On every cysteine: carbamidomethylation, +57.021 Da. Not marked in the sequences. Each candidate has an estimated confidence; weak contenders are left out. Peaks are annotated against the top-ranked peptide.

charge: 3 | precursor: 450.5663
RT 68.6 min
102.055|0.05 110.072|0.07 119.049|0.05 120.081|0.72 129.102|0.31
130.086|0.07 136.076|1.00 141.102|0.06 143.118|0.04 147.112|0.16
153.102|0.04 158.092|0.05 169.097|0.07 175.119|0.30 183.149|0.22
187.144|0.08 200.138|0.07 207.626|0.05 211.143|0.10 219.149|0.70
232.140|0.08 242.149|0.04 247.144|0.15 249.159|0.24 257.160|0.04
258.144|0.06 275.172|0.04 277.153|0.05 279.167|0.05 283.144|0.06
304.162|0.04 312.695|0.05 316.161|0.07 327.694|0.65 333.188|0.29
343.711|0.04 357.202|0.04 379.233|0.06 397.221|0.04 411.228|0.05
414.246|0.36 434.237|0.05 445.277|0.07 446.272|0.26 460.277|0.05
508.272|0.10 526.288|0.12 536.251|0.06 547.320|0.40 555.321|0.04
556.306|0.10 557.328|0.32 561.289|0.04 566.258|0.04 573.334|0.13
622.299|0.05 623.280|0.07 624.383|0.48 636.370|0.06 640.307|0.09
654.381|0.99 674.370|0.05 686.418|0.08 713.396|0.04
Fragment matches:
| m/z | ion |
|---|---|
| 175.119 | y1 |
| 232.140 | y2 |
| 333.188 | y3 |
| 446.272 | y4 |
| 547.320 | y5 |
| 640.307 | b5 |
| 158.092 | y1-NH3 |
| 316.161 | y3-NH3 |
| 536.251 | b4-NH3 |
| 622.299 | b5-H2O |
| 623.280 | b5-NH3 |
| 120.081 | imm(F) |
| 136.076 | imm(Y) |
Proposed sequence: KYFNSYTLTGR
Certainty: 0.99
Modified residues: none
Theoretical neutral mass: 1348.6776 Da
Precursor error: -0.4 ppm
Intensity explained: 33%
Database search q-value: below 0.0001
Source protein: ATP synthase F(0) complex subunit k, mitochondrial (Atp5mk, Q78IK2)
Location: 17-27

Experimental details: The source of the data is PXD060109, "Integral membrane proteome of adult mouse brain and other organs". The sample was sourced from Mus musculus. Recorded for this sample: genotype: wild type; material: forebrain; extract: integral membrane fraction (carbonate-extracted); time: adult. Enzyme used for proteolysis: trypsin.